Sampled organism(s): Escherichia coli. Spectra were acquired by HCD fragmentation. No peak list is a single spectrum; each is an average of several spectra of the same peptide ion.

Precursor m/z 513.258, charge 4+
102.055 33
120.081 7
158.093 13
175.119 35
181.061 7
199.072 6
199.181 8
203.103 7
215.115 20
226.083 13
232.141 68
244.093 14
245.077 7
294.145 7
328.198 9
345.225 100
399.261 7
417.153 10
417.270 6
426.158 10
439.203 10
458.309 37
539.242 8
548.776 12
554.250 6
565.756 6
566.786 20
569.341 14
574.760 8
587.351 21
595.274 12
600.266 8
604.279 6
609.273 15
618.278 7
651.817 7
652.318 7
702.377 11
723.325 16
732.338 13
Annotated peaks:
175.12: y1
232.14: y2
345.23: y3
458.31: y4
587.35: y5
702.38: y6
244.09: b2
158.09: y1-NH3
215.12: y2-NH3
328.20: y3-NH3
569.34: y5-H2O
226.08: b2-H2O
102.06: a1
245.08: DE internal
Possible peptides: {"ENITEPEILASLDELIGR, carrying a potassium ion in place of a proton (+37.956 Da) at an undetermined site": 0.90}
Organism: Escherichia coli